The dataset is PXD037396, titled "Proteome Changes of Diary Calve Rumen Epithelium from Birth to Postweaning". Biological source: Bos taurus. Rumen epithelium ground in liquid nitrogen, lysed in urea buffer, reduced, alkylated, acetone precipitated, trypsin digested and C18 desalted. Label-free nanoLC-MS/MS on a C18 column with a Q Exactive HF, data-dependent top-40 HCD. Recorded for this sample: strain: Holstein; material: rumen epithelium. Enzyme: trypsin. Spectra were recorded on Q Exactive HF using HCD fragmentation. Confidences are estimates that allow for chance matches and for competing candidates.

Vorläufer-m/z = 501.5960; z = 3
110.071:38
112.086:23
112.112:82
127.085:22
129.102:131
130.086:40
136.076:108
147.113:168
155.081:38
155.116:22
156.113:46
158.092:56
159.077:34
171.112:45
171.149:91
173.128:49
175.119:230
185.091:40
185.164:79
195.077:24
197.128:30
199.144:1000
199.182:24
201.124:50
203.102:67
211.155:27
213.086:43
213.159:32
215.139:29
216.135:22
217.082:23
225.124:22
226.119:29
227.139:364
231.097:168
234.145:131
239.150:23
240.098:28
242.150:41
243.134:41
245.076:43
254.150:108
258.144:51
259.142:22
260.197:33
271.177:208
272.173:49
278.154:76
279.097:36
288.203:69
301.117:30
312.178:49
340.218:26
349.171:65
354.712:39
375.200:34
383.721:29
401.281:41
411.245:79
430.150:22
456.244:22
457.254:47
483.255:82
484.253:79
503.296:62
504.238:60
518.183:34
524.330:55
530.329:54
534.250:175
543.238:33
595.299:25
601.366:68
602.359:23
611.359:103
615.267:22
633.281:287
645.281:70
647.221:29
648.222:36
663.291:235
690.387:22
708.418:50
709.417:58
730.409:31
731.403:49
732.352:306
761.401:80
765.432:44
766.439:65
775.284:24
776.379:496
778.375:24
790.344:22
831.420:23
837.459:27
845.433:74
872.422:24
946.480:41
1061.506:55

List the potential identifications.
VVDKDSEEAEIIR - 99%

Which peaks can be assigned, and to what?
b2 199.144, y1 175.119, y2-NH3 271.177, a2 171.149, y2 288.203, y5 601.366, y1-NH3 158.092, y9 1061.506, y4 530.329, y8 946.480, y3 401.281, b10-NH3++ 543.238, y6 730.409, y10++ 595.299, imm R-NH3 112.086
Likely interfering peptide: QEYDEAGPSIVHR [z=3] - y2 312.178, y3 411.245, y4 524.330, y5 611.359, y6 708.418, y7 765.432